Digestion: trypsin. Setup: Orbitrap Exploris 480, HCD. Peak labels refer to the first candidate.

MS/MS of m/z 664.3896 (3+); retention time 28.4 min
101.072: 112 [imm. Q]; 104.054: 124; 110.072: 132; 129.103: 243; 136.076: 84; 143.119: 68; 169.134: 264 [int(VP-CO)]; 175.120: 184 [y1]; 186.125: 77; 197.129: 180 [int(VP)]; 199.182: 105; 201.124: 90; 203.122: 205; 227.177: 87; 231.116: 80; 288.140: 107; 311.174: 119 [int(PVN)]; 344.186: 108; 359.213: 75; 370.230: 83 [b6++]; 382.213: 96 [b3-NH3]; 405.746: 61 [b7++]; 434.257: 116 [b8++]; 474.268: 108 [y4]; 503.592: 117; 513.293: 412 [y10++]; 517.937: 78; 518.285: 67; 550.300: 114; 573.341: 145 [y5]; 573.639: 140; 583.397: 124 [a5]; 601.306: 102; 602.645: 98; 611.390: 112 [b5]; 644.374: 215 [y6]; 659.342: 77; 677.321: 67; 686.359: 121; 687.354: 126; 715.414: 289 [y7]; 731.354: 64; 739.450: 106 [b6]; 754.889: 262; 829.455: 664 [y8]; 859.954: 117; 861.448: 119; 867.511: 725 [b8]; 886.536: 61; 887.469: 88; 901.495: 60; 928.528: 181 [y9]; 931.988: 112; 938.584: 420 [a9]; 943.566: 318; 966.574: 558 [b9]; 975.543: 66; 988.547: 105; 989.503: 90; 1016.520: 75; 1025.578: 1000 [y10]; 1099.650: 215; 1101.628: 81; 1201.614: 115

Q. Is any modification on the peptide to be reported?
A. No, none.

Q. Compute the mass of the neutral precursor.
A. Taking the proton mass 1.00728 off the m/z and then multiplying by 3 gives 1990.147 Da.

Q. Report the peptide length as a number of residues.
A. A total of 19 residues.

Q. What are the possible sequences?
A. IRELVQAGVPVNAAVEAVR
P(correct): 99%

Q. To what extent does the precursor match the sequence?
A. Against the calculated m/z of 664.3847, the error is +7.3 ppm.

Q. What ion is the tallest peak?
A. You are looking at y10 at m/z 1025.578, which corresponds to the last 10 residues (PVNAAVEAVR), charge 1+.

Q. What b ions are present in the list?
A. b5, b6, b7, b8 and b9.